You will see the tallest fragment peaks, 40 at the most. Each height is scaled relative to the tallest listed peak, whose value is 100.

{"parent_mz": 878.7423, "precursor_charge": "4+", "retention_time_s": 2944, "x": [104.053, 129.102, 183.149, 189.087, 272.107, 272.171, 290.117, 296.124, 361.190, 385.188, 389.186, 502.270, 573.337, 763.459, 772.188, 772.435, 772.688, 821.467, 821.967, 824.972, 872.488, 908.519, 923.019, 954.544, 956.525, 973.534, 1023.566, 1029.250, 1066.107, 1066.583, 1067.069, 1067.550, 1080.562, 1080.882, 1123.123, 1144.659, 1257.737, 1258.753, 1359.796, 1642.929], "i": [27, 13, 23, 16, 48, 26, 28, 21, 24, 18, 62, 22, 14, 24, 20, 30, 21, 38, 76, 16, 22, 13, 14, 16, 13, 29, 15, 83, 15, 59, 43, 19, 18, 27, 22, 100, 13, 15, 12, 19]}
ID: DTPIPQHPNLWKAHRPTLESIAASIRHLLSI
Estimated confidence: 60%
Next best: something else (40%)
Assignments: a2+ 189.087; b3-H2O+ 296.124; y24+++ 908.519; y27+++ 1029.250
Further peaks fit a co-eluting peptide: ASMVIWTTTPWTLPANVGLALHPR (3+, m/z 878.14): y2+ 272.171; b3+ 290.117; b4+ 389.186; b5+ 502.270; y7+ 763.459; y11+ 1144.659; y12+ 1257.737

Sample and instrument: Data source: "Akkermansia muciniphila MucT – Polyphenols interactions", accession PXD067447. Sample origin: Akkermansia muciniphila ATCC BAA-835. Sample details: strain: MucT (ATCC BAA-835); material: cells; medium: basal medium; treatment: vehicle control; time: 12 h. Enzyme: trypsin. Fragment spectra were generated by HCD and measured on Orbitrap Exploris 480.